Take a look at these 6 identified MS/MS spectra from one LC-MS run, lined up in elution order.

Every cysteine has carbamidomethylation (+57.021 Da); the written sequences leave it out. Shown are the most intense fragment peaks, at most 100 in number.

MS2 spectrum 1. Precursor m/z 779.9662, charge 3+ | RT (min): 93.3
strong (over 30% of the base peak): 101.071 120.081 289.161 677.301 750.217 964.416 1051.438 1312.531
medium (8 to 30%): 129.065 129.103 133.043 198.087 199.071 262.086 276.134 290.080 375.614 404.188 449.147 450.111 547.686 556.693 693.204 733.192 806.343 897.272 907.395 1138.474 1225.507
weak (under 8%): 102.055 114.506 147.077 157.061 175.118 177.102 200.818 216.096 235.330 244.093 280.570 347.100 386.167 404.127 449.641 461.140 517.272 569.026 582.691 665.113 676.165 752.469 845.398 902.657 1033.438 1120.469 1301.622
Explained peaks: 101.07 is Imm-Q | 102.06 is Imm-E | 120.08 is Imm-F | 133.04 is a1 | 175.12 is y1 | 198.09 is internal QS-H2O | 216.10 is internal QS | 244.09 is internal NE | 262.09 is a2 | 276.13 is internal FQ | 289.16 is y2 | 290.08 is b2 | 404.19 is y3 | 450.11 is b3 | 517.27 is y4 | 676.17 is b5-NH3 | 677.30 is y5 | 693.20 is b5 | 733.19 is b6-NH3 | 750.22 is b6 | 806.34 is y6 | 897.27 is b7 | 907.40 is y7 | 964.42 is y8 | 1033.44 is y9-H2O | 1051.44 is y9 | 1120.47 is y10-H2O | 1138.47 is y10 | 1225.51 is y11 | 1312.53 is y12
Possible peptides:
1. CECNEGFQSSSSGTECLDNR selected as M+1 90%
Formula: C88H137N29O40S3 | Neutral mass: 2336.877 Da (M+1 peak)

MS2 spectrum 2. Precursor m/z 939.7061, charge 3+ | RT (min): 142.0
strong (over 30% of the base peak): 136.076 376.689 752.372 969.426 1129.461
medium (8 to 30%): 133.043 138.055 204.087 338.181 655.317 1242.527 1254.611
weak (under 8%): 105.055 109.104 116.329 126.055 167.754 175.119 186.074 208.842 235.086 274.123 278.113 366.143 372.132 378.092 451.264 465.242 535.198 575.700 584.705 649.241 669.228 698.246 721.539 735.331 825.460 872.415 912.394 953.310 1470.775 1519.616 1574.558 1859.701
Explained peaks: 133.04 is Imm-C(cam) | 136.08 is Imm-Y | 175.12 is y1 | 274.12 is internal LC | 278.11 is internal NY | 338.18 is y2 | 372.13 is b3 | 376.69 is y6++ | 378.09 is internal CGC | 535.20 is internal PCNY | 649.24 is b5 | 655.32 is y5 | 735.33 is y6-NH3 | 752.37 is y6 | 912.39 is y7 | 953.31 is b8 | 969.43 is y8 | 1129.46 is y9 | 1242.53 is y10 | 1519.62 is y13 | 1574.56 is b14
Possible peptides:
1. NPCNYGCSNTEGGYLCGCPPGYYR selected as M+1 90%
Formula: C117H166N34O40S4 | Neutral mass: 2816.096 Da (M+1 peak)

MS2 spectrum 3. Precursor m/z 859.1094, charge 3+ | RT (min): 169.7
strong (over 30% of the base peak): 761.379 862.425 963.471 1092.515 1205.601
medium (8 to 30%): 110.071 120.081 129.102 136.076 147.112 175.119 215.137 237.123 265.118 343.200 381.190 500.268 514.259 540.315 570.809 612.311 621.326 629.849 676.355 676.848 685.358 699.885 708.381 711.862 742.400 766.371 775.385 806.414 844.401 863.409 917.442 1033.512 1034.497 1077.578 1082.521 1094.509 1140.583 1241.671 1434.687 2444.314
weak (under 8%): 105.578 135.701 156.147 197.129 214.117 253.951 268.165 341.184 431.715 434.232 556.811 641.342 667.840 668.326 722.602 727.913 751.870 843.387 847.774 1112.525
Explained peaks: 120.08 is Imm-F | 175.12 is y1 | 197.13 is internal IT-H2O | 215.14 is internal IT | 341.18 is b3 | 381.19 is y7++ | 431.72 is y8++ | 434.23 is y4 | 514.26 is b9++ | 540.32 is b5 | 570.81 is b10++ | 621.33 is b11++ | 676.36 is b12-H2O++ | 676.85 is b12-NH3++ | 685.36 is b12++ | 761.38 is y7 | 806.41 is b14++ | 844.40 is y8-H2O | 862.43 is y8 | 863.41 is b8-NH3 | 963.47 is y9 | 1092.52 is y10 | 1140.58 is b10 | 1205.60 is y11 | 1241.67 is b11 | 1434.69 is y13
Possible peptides:
1. KPDAKPENFITQIETTPTETASR selected as M+1 90%
Formula: C111H180N30O40 | Neutral mass: 2574.306 Da (M+1 peak)

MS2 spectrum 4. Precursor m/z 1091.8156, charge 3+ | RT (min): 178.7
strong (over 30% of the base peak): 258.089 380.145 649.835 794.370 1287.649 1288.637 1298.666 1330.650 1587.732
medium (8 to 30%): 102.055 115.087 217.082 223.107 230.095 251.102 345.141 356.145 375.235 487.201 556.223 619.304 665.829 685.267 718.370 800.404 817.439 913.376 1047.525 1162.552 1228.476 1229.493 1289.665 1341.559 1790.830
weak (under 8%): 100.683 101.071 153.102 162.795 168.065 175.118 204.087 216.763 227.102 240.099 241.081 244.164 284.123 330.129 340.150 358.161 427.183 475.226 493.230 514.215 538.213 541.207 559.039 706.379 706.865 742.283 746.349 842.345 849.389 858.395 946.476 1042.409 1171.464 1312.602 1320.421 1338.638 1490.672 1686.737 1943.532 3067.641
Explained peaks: 101.07 is Imm-Q | 102.06 is a1 | 175.12 is y1 | 217.08 is internal SE | 227.10 is internal EP | 230.10 is internal PC-CO | 241.08 is b2-H2O | 258.09 is internal PC | 284.12 is internal PAD | 330.13 is internal EEA | 340.15 is b3-H2O | 345.14 is internal SEQ | 356.15 is internal EPE | 358.16 is b3 | 375.24 is y3 | 427.18 is internal PEEA | 487.20 is b4 | 514.22 is internal PADTE | 541.21 is internal PCPAD | 556.22 is internal PEEAE | 619.30 is y5 | 665.83 is y12++ | 685.27 is internal PEEAEE | 718.37 is y6 | 794.37 is y14++ | 800.40 is y7-NH3 | 817.44 is y7 | 842.35 is b7 | 849.39 is y15-H2O++ | 858.40 is y15++ | 913.38 is b8 | 946.48 is y8 | 1042.41 is b9 | 1047.53 is y9 | 1162.55 is y10 | 1171.46 is b10 | 1228.48 is b11 | 1330.65 is y12 | 1341.56 is b12 | 1490.67 is y13 | 1587.73 is y14
Possible peptides:
1. EEVEPEEAEEGISEQPCPADTEVVEDSLR selected as M+1 90%
Formula: C134H210N34O59S | Neutral mass: 3272.425 Da (M+1 peak)

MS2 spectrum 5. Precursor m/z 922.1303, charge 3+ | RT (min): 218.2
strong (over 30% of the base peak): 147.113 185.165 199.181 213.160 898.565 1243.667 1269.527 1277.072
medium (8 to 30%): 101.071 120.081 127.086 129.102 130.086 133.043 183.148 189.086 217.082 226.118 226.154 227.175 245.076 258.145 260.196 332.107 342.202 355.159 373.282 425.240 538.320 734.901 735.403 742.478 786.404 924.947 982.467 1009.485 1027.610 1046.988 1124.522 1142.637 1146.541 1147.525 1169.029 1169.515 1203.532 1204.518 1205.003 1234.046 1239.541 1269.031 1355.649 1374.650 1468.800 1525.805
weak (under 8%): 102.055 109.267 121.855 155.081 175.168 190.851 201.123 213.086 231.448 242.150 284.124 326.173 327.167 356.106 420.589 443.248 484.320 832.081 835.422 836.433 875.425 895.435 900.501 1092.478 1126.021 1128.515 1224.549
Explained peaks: 101.07 is Imm-Q | 102.06 is Imm-E | 120.08 is Imm-F | 127.09 is internal GP-CO | 129.10 is y1-H2O | 130.09 is y1-NH3 | 133.04 is Imm-C(cam) | 147.11 is y1 | 155.08 is internal GP | 185.17 is a2 | 189.09 is internal TD-CO | 199.18 is internal II-CO | 213.16 is b2 | 217.08 is internal TD | 226.12 is internal PQ | 227.18 is internal II | 242.15 is internal QL | 245.08 is internal DE | 260.20 is y2 | 327.17 is internal PQT | 342.20 is b3 | 373.28 is y3 | 425.24 is b4-H2O | 443.25 is b4 | 538.32 is b5-H2O | 734.90 is y13++ | 735.40 is y13++ iso1 | 742.48 is y6 | 898.57 is y8 | 1027.61 is y9 | 1092.48 is b9-H2O | 1142.64 is y10 | 1243.67 is y11 | 1468.80 is y13 | 1525.81 is y14
Possible peptides:
1. IVETICSCFQGPQTDEGVQLQIIK selected as M+1 90%
Formula: C119H195N31O40S2 | Neutral mass: 2763.369 Da (M+1 peak)

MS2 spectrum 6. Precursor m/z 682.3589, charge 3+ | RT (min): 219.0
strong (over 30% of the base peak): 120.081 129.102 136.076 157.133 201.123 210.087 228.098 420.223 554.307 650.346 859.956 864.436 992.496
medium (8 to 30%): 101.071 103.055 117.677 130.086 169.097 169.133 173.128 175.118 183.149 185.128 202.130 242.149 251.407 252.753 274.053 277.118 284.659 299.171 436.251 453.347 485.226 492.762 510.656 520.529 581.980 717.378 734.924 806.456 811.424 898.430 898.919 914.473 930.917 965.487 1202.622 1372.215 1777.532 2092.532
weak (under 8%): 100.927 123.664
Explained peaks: 101.07 is Imm-Q | 120.08 is Imm-F | 136.08 is Imm-Y | 169.10 is internal PA | 175.12 is y1 | 210.09 is b2-H2O | 228.10 is b2 | 242.15 is internal LQ | 299.17 is a3 | 420.22 is internal PPGPA | 554.31 is y5 | 650.35 is y11++ | 717.38 is y6 | 811.42 is y15++ | 859.96 is y16++ | 864.44 is y7 | 992.50 is y8 | 1202.62 is y10
Possible peptides:
1. (+43.01)-SPVPPGPAPPLQFYPQGPR 99%
Formula: C96H141N25O25 | Neutral mass: 2044.055 Da

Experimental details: Sample: Homo sapiens. Sample details: fraction: 03. The protein sample was treated with trypsin for digestion. The method of fragmentation was HCD.